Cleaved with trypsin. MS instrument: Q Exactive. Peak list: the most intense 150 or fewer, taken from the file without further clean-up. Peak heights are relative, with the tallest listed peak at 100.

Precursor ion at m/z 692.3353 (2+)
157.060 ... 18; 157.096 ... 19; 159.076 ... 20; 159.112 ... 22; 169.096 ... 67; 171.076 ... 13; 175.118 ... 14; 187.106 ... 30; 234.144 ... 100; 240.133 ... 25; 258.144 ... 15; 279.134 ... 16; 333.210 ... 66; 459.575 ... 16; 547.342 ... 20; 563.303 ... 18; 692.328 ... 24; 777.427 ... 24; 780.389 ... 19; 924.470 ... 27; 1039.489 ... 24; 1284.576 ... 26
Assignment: VSASDM[+15.9949]ETTIVSK (99%)
Modified residues: oxidation on M6
Precursor error: -2.8 ppm
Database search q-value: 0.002
Observed mass: 1382.656 Da
Residues whose order the peaks leave open: E7-T8, T9-I10, S12-K13
Fragment assignments: {"234.144": "y2", "333.210": "y3", "547.342": "y5", "777.427": "y7", "924.470": "y8", "1039.489": "y9", "1284.576": "y12", "187.106": "b2", "258.144": "b3", "169.096": "b2-H2O", "240.133": "b3-H2O", "159.112": "a2", "692.328": "p^2", "159.076": "SA internal"}